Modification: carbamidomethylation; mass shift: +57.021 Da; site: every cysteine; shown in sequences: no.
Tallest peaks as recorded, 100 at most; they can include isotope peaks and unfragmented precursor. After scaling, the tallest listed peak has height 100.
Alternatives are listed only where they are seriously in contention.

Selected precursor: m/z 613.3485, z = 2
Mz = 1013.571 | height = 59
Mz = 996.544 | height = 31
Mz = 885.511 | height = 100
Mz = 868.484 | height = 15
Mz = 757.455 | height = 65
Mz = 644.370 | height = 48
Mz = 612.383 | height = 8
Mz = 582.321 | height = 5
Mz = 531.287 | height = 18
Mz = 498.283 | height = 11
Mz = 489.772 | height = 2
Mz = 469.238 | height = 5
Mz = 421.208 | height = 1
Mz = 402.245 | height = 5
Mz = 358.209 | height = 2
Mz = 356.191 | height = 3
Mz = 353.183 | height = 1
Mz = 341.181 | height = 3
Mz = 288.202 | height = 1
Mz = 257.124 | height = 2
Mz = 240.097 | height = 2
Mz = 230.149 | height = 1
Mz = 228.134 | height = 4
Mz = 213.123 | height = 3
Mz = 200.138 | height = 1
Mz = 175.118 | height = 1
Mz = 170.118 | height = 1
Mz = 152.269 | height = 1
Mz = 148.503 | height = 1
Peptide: (ac)-AVQQLLENLR (confidence 99%)
Modifications: acetylation on the N-terminus
Formula: C53H92N16O17
Share of listed intensity explained: 96%
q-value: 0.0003
Protein's organism: Physcomitrium patens
Stretches of unproven order: A1-V2
Peak identities:
| m/z | ion |
|---|---|
| 175.12 | y1 |
| 288.20 | y2 |
| 402.25 | y3 |
| 531.29 | y4 |
| 644.37 | y5 |
| 757.46 | y6 |
| 885.51 | y7 |
| 1013.57 | y8 |
| 213.12 | b2 |
| 341.18 | b3 |
| 469.24 | b4 |
| 582.32 | b5 |
| 868.48 | y7-NH3 |
| 996.54 | y8-NH3 |
| 498.28 | y8-H2O++ |
| 200.14 | internal VQ-CO |
| 228.13 | internal VQ |
| 257.12 | internal QQ |
| 356.19 | internal VQQ |

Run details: The analysed material came from Physcomitrium patens. The protease used was trypsin. The measurements were made on LTQ Orbitrap Velos.